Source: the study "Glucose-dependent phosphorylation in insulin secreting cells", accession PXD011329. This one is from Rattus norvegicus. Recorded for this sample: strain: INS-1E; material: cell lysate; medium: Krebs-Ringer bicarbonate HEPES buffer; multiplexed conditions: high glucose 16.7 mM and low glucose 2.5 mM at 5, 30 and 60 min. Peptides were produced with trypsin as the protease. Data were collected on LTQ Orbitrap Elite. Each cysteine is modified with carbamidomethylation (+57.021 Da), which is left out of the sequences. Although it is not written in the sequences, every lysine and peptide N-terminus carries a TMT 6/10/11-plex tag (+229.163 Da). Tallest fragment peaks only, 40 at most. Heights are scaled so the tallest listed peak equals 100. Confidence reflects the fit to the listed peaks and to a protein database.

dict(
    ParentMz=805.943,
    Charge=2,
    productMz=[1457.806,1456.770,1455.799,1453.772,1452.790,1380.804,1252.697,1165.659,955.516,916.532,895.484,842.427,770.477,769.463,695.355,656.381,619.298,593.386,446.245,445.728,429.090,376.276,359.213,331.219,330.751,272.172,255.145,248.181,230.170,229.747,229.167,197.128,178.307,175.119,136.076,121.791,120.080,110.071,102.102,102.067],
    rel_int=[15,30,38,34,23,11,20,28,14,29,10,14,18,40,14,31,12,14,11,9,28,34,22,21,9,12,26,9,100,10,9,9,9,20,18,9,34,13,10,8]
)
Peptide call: ESPLLFPYYPR
Confidence in the match: 0.99
Alternative assignments: nothing close
Elemental formula: C76[13C]4H116N15[15N]O19
Theoretical neutral mass: 1609.8707 Da
From protein: Anaphase-promoting complex subunit 4 (Anapc4, A0ABK0LM14)
Protein positions: 523-533
Order not fixed by the main ion series: P3-L4, P7-Y9
Ion assignments: 120.080 -> F immonium; 136.076 -> Y immonium; 175.119 -> y1; 230.170 -> cleaved tag; 255.145 -> y2-NH3; 272.172 -> y2; 331.219 -> a1; 359.213 -> b1; 446.245 -> b2; 656.381 -> b4; 695.355 -> y5; 769.463 -> b5; 842.427 -> y6; 916.532 -> b6; 955.516 -> y7; 1165.659 -> y9; 1252.697 -> y10